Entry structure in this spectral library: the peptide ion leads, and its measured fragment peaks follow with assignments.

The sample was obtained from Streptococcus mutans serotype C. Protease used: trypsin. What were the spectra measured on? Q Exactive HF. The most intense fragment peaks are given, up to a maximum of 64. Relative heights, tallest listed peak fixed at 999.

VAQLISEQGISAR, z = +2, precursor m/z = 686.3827
101.071; 356 = Imm-Q / 102.055; 13 = Imm-E / 110.072; 47 / 129.066; 14 / 129.102; 17 / 143.118; 86 = a2 / 158.092; 15 = y1-NH3 / 171.113; 161 = b2 / 175.119; 93 = y1 / 188.138; 16 /
189.087; 13 = int(SE-CO) / 196.144; 15 / 197.128; 45 / 199.072; 16 = int(SE-H2O) / 199.180; 19 = int(LI-CO) / 200.103; 96 = int(AQ) / 214.155; 87 = int(QL-CO) / 217.082; 20 = int(SE) / 224.139; 17 / 227.175; 40 = int(LI) /
234.090; 23 / 242.150; 89 = int(QL) / 246.156; 19 = y2 / 262.085; 22 / 262.150; 18 / 271.175; 25 = a3 / 276.165; 13 / 299.171; 528 = b3 / 303.672; 114 / 313.187; 113 = int(AQL) /
333.188; 134 = y3 / 338.205; 22 / 341.181; 19 / 355.234; 20 = int(QLI) / 367.232; 59 / 384.260; 61 = a4 / 412.255; 185 = b4 / 426.271; 19 = int(AQLI) / 446.270; 13 = y4 / 480.316; 19 /
503.292; 140 = y5 / 515.242; 15 / 520.239; 15 / 525.335; 17 = b5 / 592.323; 82 = y11-H2O++ / 610.312; 15 / 614.321; 37 = y6-NH3 / 631.349; 168 = y6 / 706.297; 22 / 760.395; 157 = y7 /
783.947; 14 / 807.346; 24 / 829.410; 43 = y8-H2O / 830.403; 18 = y8-NH3 / 847.426; 999 = y8 / 870.493; 18 / 922.382; 19 / 942.479; 21 / 960.509; 693 = y9 / 1056.570; 14 = y10-NH3 /
1073.341; 16 / 1073.591; 339 = y10 / 1184.624; 21 = y11-NH3 / 1201.638; 53 = y11
ID confidence: 99%

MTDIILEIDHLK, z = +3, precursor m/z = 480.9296
102.056; 86 = Imm-E / 104.053; 781 = Imm-M / 110.071; 300 = Imm-H / 112.076; 103 / 120.081; 999 / 129.102; 491 = y1-H2O / 130.086; 81 = y1-NH3 / 136.075; 218 / 147.113; 311 = y1 / 157.133; 78 /
159.092; 80 / 160.079; 712 / 175.119; 70 / 199.179; 411 / 201.123; 581 / 205.100; 303 = a2 / 217.082; 349 / 223.156; 77 / 227.174; 130 / 229.118; 335 /
233.095; 113 = b2 / 233.165; 86 / 243.133; 125 / 248.159; 102 / 251.150; 128 / 253.093; 140 / 260.197; 101 = y2 / 303.653; 699 / 303.697; 453 / 312.161; 68 /
330.113; 133 = b3-H2O / 330.165; 539 = int(TDI) / 342.202; 89 = int(DII) / 348.121; 543 = b3 / 361.244; 102 / 366.177; 408 = int(IDH) / 397.253; 411 = y3 / 433.211; 323 = a4 / 443.248; 89 = int(TDII) / 461.205; 298 = b4 /
477.204; 85 / 495.220; 117 = int(EIDH) / 504.258; 105 / 512.282; 315 = y4 / 580.309; 83 / 603.373; 81 / 608.303; 300 / 623.329; 83 / 624.334; 129 / 625.363; 507 = y5 /
626.377; 81 / 651.323; 254 / 699.397; 83 / 700.409; 88 / 721.376; 109 / 736.397; 284 = y6-H2O / 754.406; 703 = y6 / 867.491; 835 = y7 / 980.571; 337 = y8
ID confidence: 99%